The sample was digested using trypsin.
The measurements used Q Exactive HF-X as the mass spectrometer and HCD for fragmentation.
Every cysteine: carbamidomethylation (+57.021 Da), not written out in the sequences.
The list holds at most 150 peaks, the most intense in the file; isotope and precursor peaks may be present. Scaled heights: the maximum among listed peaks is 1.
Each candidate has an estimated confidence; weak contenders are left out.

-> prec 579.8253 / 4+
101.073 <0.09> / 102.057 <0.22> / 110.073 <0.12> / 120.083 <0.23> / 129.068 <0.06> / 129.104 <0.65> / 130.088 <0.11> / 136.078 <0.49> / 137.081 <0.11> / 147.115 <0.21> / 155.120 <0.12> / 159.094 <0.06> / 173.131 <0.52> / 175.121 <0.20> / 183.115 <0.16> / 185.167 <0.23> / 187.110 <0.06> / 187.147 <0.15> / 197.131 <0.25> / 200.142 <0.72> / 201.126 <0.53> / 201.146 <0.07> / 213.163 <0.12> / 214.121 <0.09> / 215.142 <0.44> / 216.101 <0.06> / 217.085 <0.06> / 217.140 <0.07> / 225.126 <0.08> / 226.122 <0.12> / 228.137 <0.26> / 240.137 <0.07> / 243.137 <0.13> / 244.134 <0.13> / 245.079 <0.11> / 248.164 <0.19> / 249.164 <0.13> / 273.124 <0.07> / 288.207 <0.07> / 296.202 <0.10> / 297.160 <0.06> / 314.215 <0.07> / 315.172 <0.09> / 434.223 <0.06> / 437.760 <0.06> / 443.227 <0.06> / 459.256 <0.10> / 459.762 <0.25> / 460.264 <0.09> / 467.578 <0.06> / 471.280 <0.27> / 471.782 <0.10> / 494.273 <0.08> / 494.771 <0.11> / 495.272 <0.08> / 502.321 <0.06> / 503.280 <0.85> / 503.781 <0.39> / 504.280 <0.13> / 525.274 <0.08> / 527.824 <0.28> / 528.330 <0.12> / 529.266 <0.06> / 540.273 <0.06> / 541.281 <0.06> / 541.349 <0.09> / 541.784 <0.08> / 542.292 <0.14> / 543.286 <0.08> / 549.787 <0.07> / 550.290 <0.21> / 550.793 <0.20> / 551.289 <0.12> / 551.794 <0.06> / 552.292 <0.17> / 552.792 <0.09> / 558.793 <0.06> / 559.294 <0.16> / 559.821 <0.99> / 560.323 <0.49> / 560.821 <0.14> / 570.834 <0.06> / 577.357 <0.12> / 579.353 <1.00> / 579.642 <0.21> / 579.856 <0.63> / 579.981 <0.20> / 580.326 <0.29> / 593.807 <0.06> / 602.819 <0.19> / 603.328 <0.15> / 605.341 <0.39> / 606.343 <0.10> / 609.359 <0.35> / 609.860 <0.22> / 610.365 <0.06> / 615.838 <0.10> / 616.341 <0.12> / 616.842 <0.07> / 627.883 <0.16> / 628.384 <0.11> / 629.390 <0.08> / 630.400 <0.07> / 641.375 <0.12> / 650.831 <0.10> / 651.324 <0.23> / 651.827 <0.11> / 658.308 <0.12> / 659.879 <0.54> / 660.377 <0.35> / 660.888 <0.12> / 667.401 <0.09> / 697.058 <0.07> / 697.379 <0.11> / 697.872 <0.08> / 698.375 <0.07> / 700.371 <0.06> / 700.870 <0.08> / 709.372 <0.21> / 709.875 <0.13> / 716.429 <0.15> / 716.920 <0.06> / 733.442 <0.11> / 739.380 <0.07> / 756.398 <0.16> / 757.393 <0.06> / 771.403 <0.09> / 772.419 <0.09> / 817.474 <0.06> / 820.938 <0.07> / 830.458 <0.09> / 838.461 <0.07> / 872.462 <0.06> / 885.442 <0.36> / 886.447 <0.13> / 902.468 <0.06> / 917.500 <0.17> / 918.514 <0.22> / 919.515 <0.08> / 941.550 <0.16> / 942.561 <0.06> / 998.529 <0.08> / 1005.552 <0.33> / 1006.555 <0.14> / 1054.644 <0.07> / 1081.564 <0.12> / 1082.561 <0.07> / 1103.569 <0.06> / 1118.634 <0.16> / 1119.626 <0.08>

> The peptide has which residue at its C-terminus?
That is lysine (K).

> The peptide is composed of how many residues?
21 residues.

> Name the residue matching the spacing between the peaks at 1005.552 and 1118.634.
The step is 113.082; leucine or isoleucine (L/I) has residue mass 113.084 and matches it.

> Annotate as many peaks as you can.
101.07 immonium Q, 102.06 immonium E, 129.10 y1-H2O, 130.09 y1-NH3, 147.12 y1, 173.13 internal TV-CO, 183.12 internal TV-H2O, 185.17 internal VI-CO, 187.15 internal LT-CO, 197.13 internal LT-H2O, 200.14 a2, 201.13 internal TV, 201.15 a2 M+1, 213.16 internal VI, 215.14 internal LT, 217.09 internal DE-CO, 225.13 internal EL-H2O, 228.14 b2, 243.14 internal EL, 244.13 internal DK, 245.08 internal DE, 248.16 y2, 273.12 internal SGQ, 315.17 a3, 434.22 b8-H2O²⁺, 443.23 b8²⁺, 459.76 y8²⁺, 460.26 y8²⁺ M+1, 471.28 y9-CH4SO²⁺, 471.78 y9-CH4SO²⁺ M+1, 494.27 y9-H2O²⁺, 494.77 y9-NH3²⁺, 495.27 y9-NH3²⁺ M+1, 503.28 y9²⁺, 503.78 y9²⁺ M+1, 504.28 y9²⁺ M+2, 525.27 b5-NH3, 527.82 y10-CH4SO²⁺, 528.33 y10-CH4SO²⁺ M+1, 541.28 b10-H2O²⁺, 541.78 b10-NH3²⁺, 542.29 b5, 550.29 b10²⁺, 550.79 b10²⁺ M+1, 551.29 b10²⁺ M+2, 551.79 b10²⁺ M+3, 559.82 y10²⁺, 560.32 y10²⁺ M+1, 560.82 y10²⁺ M+2, 577.36 y11-CH4SO²⁺, 605.34 y5, 606.34 y5 M+1, 609.36 y11²⁺, 609.86 y11²⁺ M+1, 610.37 y11²⁺ M+2, 627.88 y12-CH4SO²⁺, 628.38 y12-CH4SO²⁺ M+1, 641.38 b6, 659.88 y12²⁺, 660.38 y12²⁺ M+1, 697.06 y19³⁺, 716.43 y13²⁺, 733.44 y6, 739.38 b7-NH3, 756.40 b7, 838.46 y15²⁺, 885.44 b8, 886.45 b8 M+1, 918.51 y8, 919.52 y8 M+1, 941.55 y9-CH4SO, 942.56 y9-CH4SO M+1, 998.53 b9, 1005.55 y9, 1006.56 y9 M+1, 1054.64 y10-CH4SO, 1081.56 b10-H2O, 1082.56 b10-H2O M+1, 1118.63 y10

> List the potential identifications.
#1 NLDKAVDELTVISGQKPM[+15.9949]ITK (99%)

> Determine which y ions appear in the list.
y1, y2, y5, y6, y8, y9, y10, y11, y12, y13, y15 and y19.